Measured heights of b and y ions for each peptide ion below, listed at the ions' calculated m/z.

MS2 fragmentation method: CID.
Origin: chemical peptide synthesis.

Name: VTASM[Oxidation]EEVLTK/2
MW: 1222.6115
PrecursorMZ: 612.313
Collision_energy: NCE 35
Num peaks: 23
201.123 13 b2
248.160 21 y2
272.160 8 b3
295.181 1 y5^2
359.193 5 b4
361.245 33 y3
433.220 9 y7^2
460.313 23 y4
476.736 11 y8^2
506.228 6 b5
512.255 79 y9^2
562.779 67 y10^2
589.356 45 y5
635.271 3 b6
718.398 31 y6
764.313 14 b7
863.382 19 b8
865.434 20 y7
952.466 59 y8
976.466 26 b9
1023.503 100 y9
1077.513 17 b10
1124.550 7 y10

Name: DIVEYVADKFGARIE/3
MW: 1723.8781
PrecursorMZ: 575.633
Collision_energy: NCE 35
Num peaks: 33
209.126 1 y3^2
229.118 7 b2
261.145 1 y2
273.156 1 y5^2
328.187 3 b3
346.690 3 y6^2
410.737 1 y7^2
417.246 1 y3
457.229 2 b4
468.251 2 y8^2
488.283 3 y4
503.769 3 y9^2
517.264 4 b9^2
545.304 15 y5
553.304 6 y10^2
619.309 2 b11^2
620.293 2 b5
634.835 13 y11^2
654.827 1 b12^2
692.373 5 y6
699.357 27 y12^2
719.361 3 b6
732.878 1 b13^2
748.891 100 y13^2
789.420 2 b14^2
790.398 3 b7
805.433 1 y14^2
820.468 1 y7
905.425 1 b8
935.495 1 y8
1006.532 1 y9
1033.520 5 b9
1180.589 1 b10

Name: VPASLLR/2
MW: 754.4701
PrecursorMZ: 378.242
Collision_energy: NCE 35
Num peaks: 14
175.119 1 y1
197.128 7 b2
244.663 1 y4^2
268.166 2 b3
280.182 1 y5^2
288.203 1 y2
328.708 100 y6^2
355.198 1 b4
401.287 2 y3
468.282 1 b5
488.319 7 y4
559.356 25 y5
581.366 1 b6
656.409 10 y6

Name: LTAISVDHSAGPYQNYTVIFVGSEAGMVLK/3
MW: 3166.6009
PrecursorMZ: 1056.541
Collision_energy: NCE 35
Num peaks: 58
359.265 7 y3
399.260 1 b4
419.227 1 b8^2
446.234 2 y9^2
462.743 1 b9^2
486.292 1 b5
490.306 12 y4
498.261 1 b10^2
526.772 1 b11^2
547.327 16 y5
569.302 1 y11^2
585.361 1 b6
618.364 20 y6
625.844 1 y12^2
656.830 2 b13^2
675.378 1 y13^2
700.388 3 b7
720.859 2 b14^2
725.902 1 y14^2
747.407 12 y7
777.881 3 b15^2
807.434 1 y15^2
834.439 44 y8
837.446 3 b8
859.413 17 b16^2
891.460 100 y9
909.936 6 b17^2
924.479 4 b9
928.485 2 y17^2
959.471 32 b18^2
990.529 36 y10
995.516 8 b10
1016.013 39 b19^2
1058.543 1 y19^2
1087.054 7 y20^2
1122.572 3 y21^2
1137.597 52 y11
1139.081 47 b21^2
1166.088 1 y22^2
1211.108 10 b23^2
1234.618 1 y23^2
1250.681 45 y12
1292.131 2 y24^2
1312.653 14 b13
1349.750 9 y13
1385.181 2 y26^2
1440.712 6 b14
1441.723 3 y27^2
1450.797 13 y14
1477.242 1 y28^2
1527.766 1 y29^2
1554.755 2 b15
1613.861 1 y15
1717.818 2 b16
1727.904 1 y16
1818.866 1 b17
1855.962 1 y17
1917.934 2 b18

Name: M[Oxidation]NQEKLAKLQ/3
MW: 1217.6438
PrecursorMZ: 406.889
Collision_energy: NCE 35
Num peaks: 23
147.076 8 y1
230.150 6 y4^2
260.160 7 y2
262.086 10 b2
286.692 40 y5^2
324.145 6 b5^2
350.739 30 y6^2
388.255 30 y3
390.144 8 b3
415.261 18 y7^2
416.205 3 b7^2
459.293 100 y4
479.290 29 y8^2
480.253 4 b8^2
519.187 23 b4
536.311 71 y9^2
536.795 71 b9^2
572.377 40 y5
647.282 14 b5
700.472 1 y6
760.366 1 b6
829.514 1 y7
831.403 1 b7